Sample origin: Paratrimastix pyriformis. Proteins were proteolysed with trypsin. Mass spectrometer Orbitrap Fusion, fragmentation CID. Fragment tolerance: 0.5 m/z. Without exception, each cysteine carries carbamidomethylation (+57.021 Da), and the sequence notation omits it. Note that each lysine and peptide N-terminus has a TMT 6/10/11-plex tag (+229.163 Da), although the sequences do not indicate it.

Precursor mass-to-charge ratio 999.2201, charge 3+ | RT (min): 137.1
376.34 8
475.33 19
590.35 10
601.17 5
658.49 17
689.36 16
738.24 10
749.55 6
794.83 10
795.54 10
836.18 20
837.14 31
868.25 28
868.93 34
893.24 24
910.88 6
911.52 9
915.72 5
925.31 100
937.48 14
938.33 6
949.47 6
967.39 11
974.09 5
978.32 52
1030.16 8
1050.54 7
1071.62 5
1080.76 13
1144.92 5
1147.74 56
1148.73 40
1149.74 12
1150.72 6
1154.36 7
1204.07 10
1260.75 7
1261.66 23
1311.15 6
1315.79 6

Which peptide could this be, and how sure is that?
IKENAGEDCLM[Oxidation]LPLTFVDVK, near certain

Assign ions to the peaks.
376.34  y1
475.33  y2
590.35  y3
689.36  y4
937.48  y6
1050.54  y7
1147.74  y8
1260.75  y9
1071.62  b6
601.17  b7 2+
1315.79  b8
658.49  b8 2+
738.24  b9 2+
794.83  b10 2+
868.93  b11 2+
925.31  b12 2+
1030.16  b14 2+
1080.76  b15 2+
1154.36  b16 2+
1204.07  b17 2+
1311.15  b19 2+
938.33  y6 M+1